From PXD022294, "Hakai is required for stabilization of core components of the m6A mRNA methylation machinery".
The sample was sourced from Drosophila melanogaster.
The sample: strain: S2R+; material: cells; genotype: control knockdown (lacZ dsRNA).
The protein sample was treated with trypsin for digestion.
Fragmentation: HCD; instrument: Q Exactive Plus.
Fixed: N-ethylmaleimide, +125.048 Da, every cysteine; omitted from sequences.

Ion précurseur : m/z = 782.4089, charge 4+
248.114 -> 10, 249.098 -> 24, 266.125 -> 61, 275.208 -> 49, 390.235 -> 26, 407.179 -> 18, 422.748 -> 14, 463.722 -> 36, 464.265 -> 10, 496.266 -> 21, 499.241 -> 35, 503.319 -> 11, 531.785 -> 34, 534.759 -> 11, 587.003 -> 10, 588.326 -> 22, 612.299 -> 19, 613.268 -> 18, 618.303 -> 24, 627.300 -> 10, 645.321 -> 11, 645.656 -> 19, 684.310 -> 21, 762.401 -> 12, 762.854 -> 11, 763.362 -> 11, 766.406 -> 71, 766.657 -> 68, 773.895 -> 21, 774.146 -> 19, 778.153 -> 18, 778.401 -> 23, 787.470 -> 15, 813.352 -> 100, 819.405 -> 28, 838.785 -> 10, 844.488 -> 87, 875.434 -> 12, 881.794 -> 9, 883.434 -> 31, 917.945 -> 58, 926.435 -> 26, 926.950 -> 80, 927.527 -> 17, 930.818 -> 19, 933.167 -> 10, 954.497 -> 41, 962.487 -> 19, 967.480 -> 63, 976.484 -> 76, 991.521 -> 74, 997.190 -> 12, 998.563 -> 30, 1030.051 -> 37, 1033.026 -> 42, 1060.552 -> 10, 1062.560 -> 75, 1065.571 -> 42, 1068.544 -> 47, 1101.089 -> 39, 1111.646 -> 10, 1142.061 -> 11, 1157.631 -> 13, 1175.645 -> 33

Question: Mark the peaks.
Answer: 275.208 [y2 +KK], 390.235 [y3 +D], 503.319 [y4 +I], 787.470 [y7 +GNL], 844.488 [y8 +G], 422.748 [y8(2+)], 991.521 [y9 +M(+15.99)], 496.266 [y9(2+)], 1062.560 [y10 +A], 531.785 [y10(2+)], 1175.645 [y11 +L], 588.326 [y11(2+)], 587.003 [y16(3+)], 1030.051 [y19(2+) +NAD], 1065.571 [y20(2+) +A], 1101.089 [y21(2+) +A], 1157.631 [y22(2+) +L], 838.785 [y24(3+) +AE], 881.794 [y25(3+) +E], 930.818 [y26(3+) +F], 954.497 [y27(3+) +A], 997.190 [y28(3+) +Q], 266.125 [b2 +HQ], 613.268 [b5 +AFE], 684.310 [b6 +A], 813.352 [b7 +E], 407.179 [b7(2+)], 926.435 [b8 +L], 463.722 [b8(2+)], 499.241 [b9(2+) +A], 534.759 [b10(2+) +A], 627.300 [b12(2+) +NA], 819.405 [b15(2+) +DRI], 883.434 [b16(2+) +Q], 926.950 [b17(2+) +S], 618.303 [b17(3+)], 976.484 [b18(2+) +V], 1033.026 [b19(2+) +L], 1068.544 [b20(2+) +A], 1142.061 [b21(2+) +M(+15.99)], 875.434 [b25(3+)], 927.527 [y9-CH4SO], 464.265 [y9-CH4SO(2+)], 998.563 [y10-CH4SO], 1111.646 [y11-CH4SO], 248.114 [b2-H2O], 249.098 [b2-NH3], 917.945 [b17-H2O(2+)], 967.480 [b18-H2O(2+)], 766.406 [p-CH4SO(4+)], 778.153 [p-NH3(4+)], 766.657 [p-CH4SO(4+)+i], 778.401 [p-NH3(4+)+i]

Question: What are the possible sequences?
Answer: HQAFEAELAANADRIQSVLAM(+15.99)GGNLIDKK - 99%

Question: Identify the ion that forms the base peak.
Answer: Identity of m/z 813.352: b7 - the first 7 residues (HQAFEAE), charge 1+.